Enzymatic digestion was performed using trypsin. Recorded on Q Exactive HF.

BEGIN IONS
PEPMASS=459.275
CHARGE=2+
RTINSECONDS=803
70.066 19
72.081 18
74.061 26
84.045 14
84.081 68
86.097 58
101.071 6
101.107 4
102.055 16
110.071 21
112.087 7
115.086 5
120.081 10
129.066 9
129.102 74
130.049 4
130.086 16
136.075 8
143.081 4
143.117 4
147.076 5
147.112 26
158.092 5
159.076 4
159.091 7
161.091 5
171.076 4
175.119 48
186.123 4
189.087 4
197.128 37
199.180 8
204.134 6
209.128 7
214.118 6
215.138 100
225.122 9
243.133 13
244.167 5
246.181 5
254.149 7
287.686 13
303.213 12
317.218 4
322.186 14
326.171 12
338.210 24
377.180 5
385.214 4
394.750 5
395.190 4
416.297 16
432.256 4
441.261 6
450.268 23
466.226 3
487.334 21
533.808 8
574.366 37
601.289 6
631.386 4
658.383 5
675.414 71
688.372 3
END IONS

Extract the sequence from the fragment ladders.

The precursor at m/z 459.275, charge 2+, has a neutral mass of 916.535 Da.

We read the y series from the C-terminus, starting from water plus a proton (19.018):
y1 175.119: +156.101 = R
y2 303.213: +128.094 = K
y3 416.297: +113.084 = L/I
y4 487.334: +71.037 = A
y5 574.366: +87.032 = S
y6 675.414: +101.048 = T
Step from the last y ion to MH+: 242.13 = possibly E + L/I, or K + N (order not shown)

From these steps alone: (242.13 Da)TSALKR. Leu and Ile weigh the same, so both are written L.

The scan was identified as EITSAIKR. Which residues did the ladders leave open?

242.13 Da is EI, whose residues add up to 242.127.
Whole peptide: calculated 916.534 Da, measured 916.535.

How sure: 0.99
Assignments: 74.061 (imm. T) | 84.045 (imm. E-H2O) | 84.081 (imm. K-NH3) | 86.097 (imm. L/I) | 101.107 (imm. K) | 102.055 (a1) | 112.087 (imm. R-NH3) | 158.092 (y1-NH3) | 159.076 (int. SA) | 161.091 (int. TS-CO) | 171.076 (int. TS-H2O) | 175.119 (y1) | 189.087 (int. TS) | 215.138 (a2) | 225.122 (b2-H2O) | 243.133 (b2) | 244.167 (y4(2+)) | 287.686 (y5(2+)) | 303.213 (y2) | 326.171 (b3-H2O) | 338.210 (y6(2+)) | 394.750 (y7(2+)) | 416.297 (y3) | 450.268 (parent-H2O(2+)) | 487.334 (y4) | 574.366 (y5) | 658.383 (y6-NH3) | 675.414 (y6)